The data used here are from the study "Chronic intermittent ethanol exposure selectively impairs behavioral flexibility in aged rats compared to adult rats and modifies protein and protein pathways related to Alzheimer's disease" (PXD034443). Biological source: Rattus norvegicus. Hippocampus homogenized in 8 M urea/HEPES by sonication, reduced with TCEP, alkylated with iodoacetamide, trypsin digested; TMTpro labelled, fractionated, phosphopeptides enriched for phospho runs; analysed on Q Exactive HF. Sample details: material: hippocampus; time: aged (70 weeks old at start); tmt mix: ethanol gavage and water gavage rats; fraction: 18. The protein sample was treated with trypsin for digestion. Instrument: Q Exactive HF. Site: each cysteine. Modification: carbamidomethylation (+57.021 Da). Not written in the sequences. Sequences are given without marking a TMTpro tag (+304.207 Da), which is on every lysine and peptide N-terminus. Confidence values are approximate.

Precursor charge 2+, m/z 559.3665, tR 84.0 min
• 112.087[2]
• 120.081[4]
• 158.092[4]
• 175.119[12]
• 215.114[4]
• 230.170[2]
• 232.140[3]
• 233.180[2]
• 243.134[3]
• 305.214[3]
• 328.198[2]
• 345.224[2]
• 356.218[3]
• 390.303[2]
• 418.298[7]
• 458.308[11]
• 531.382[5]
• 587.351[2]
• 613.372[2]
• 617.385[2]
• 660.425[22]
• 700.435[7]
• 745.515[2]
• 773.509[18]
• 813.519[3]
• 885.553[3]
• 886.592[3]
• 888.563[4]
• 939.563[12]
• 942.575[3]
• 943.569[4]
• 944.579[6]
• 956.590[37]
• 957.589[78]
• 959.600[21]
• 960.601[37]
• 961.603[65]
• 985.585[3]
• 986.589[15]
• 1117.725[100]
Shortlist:
1) LLELIGR, secure
Elemental formula: C45[13C]7H93N11[15N]2O13
Error: -0.6 ppm
Explained intensity: 41%
Source protein: receptor protein serine/threonine kinase (Bmpr2, F1LQC5)
Location: 219-225
Neutral mass: 1116.718 Da
Order not fixed by the main ion series: none
Identified fragments:
- 112.087: R-NH3 immonium
- 158.092: y1-NH3
- 175.119: y1
- 215.114: y2-NH3
- 232.140: y2
- 305.214: whole tag
- 328.198: y3-NH3
- 345.224: y3
- 356.218: int. LEL
- 390.303: a1
- 418.298: b1
- 458.308: y4
- 531.382: b2
- 587.351: y5
- 660.425: b3
- 700.435: y6
- 745.515: a4
- 773.509: b4
- 886.592: b5
- 1117.725: precursor